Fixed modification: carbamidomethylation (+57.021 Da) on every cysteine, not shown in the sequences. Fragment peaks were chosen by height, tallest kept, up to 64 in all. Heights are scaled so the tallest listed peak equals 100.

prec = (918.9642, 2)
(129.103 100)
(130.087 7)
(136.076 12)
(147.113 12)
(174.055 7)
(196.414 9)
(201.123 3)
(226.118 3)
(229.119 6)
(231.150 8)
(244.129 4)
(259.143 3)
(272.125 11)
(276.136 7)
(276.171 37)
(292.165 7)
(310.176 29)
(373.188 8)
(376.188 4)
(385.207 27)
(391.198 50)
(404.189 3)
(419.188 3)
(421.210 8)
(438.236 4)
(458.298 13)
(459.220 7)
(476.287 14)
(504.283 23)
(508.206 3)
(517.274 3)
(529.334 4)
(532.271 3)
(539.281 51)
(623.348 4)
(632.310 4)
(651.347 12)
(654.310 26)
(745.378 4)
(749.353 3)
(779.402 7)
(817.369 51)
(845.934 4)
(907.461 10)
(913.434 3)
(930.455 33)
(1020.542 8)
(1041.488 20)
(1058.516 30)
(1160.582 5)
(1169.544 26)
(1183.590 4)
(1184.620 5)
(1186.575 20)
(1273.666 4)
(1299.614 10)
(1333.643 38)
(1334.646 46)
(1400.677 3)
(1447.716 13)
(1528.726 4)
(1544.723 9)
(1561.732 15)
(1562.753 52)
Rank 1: FKDIFQQIYDTQYK
Confidence: 99%
Monoisotopic mass: 1835.9094 Da; Precursor mass error: +2.4 ppm; Cleavages seen: 12 of 13; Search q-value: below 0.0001; Species: Sordaria macrospora; Stretches of unproven order: F1-K2
Ion assignments:
- y(1), 147.11
- y(2), 310.18
- y(3), 438.24
- y(4), 539.28
- y(5), 654.31
- y(6), 817.37
- y(7), 930.46
- y(8), 1058.52
- y(9), 1186.58
- y(10), 1333.64
- y(12), 1561.73
- b(2), 276.17
- b(3), 391.20
- b(4), 504.28
- b(5), 651.35
- b(6), 779.40
- b(7), 907.46
- b(8), 1020.54
- y(1)-H2O, 129.10
- y(1)-NH3, 130.09
- y(2)-H2O, 292.17
- y(3)-NH3, 421.21
- y(7)-NH3, 913.43
- y(8)-NH3, 1041.49
- y(9)-NH3, 1169.54
- y(12)-NH3, 1544.72
- b(2)-NH3, 259.14
- b(3)-H2O, 373.19
- a(4), 476.29
- int(DI-CO), 201.12
- int(DI), 229.12
- int(KD), 244.13
- int(FQ), 276.14
- int(DIF), 376.19
- int(YDTQ), 508.21
- int(IFQQ), 517.27
- imm Y, 136.08
- y(10) iso1, 1334.65

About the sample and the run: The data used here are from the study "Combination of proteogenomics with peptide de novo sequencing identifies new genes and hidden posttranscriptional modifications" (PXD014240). The sample was prepared from Sordaria macrospora. Recorded for this sample: strain: R19027 (wild type); genotype: wild type; genome: PRJNA391581; material: mycelium; time: 7 days; medium: BMM liquid medium; method: trypsin digestion, pH 8. Digestion of the proteins employed trypsin.